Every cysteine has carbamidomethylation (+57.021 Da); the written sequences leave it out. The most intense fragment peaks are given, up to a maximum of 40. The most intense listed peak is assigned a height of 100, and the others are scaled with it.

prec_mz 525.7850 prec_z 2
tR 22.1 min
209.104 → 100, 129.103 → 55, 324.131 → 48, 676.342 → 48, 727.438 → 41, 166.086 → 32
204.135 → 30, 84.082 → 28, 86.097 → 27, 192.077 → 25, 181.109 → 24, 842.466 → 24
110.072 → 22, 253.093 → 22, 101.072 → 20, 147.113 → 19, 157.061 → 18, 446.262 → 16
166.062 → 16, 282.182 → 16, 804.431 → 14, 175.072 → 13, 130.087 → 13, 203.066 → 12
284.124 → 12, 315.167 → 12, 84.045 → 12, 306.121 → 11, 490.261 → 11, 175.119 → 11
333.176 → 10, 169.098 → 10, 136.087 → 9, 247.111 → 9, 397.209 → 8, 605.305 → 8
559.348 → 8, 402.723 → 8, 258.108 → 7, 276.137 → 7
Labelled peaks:
84.045,immonium E-H2O
84.082,immonium K-NH3
86.097,immonium L/I
110.072,immonium H
129.103,y1-H2O
130.087,y1-NH3
147.113,y1
169.098,internal-PA
181.109,a2
204.135,y2
209.104,b2
253.093,internal-HD
282.182,internal-PAI
284.124,internal-DPA
306.121,b3-H2O
315.167,y3-H2O
324.131,b3
333.176,y3
397.209,internal-DPAI
446.262,y4
490.261,y9++
559.348,y5
605.305,b6
727.438,y7
842.466,y8
Top candidate: AHDPAILEGK
Confidence: very high
PTMs: none
Precursor error: +4.6 ppm

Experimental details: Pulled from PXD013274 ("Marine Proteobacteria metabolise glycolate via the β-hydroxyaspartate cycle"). The sample comes from Paracoccus denitrificans PD1222. The sample: strain: PD1222; material: cells; time: mid-exponential phase; extract: SDS lysate, tryptic peptides (SP3). Peptides were generated by digestion with trypsin. Tandem mass spectra were obtained on Q Exactive.